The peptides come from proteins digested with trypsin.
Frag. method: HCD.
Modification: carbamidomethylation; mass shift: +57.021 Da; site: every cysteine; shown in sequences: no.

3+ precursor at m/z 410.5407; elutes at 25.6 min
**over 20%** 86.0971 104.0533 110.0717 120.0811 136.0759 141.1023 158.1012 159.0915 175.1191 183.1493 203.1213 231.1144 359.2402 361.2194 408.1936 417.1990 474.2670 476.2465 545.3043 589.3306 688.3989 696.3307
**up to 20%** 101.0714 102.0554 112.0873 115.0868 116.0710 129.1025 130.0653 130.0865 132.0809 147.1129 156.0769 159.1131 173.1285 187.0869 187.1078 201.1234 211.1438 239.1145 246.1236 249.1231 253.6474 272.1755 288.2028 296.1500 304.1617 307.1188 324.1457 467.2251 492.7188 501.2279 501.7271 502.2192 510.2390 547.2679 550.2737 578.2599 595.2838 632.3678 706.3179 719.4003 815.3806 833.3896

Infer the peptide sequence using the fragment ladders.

The neutral mass of the precursor (m/z 410.5407, 3+) is 1228.600 Da.

Reading from the C-terminal end, the y series starts at water plus a proton (19.018):
y1 175.1191: +156.1013 = R
y2 304.1617: +129.0426 = E
y3 467.2251: +163.0634 = Y
y4 595.2838: +128.0587 = Q
y5 696.3307: +101.0469 = T
y6 833.3896: +137.0589 = H
What is left from the last y ion to MH+: 396.22 = a gap (residues unknown)

Partial sequence: [gap 396.22]HTQYER.

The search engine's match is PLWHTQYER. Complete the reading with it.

PLW weighs 396.216, for the gap of 396.22.
Its calculated mass is 1228.599 Da, and the precursor gives 1228.600.

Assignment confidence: 0.99
Peaks accounted for:
175.1191  y(1)
304.1617  y(2)
467.2251  y(3)
595.2838  y(4)
696.3307  y(5)
833.3896  y(6)
417.1990  y(6)²⁺
510.2390  y(7)²⁺
211.1438  b(2)
578.2599  y(4)-NH3
815.3806  y(6)-H2O
408.1936  y(6)-H2O²⁺
501.2279  y(7)-H2O²⁺
501.7271  y(7)-NH3²⁺
183.1493  a(2)
86.0971  imm. L/I
101.0714  imm. Q
102.0554  imm. E
110.0717  imm. H
112.0873  imm. R-NH3
136.0759  imm. Y
159.0915  imm. W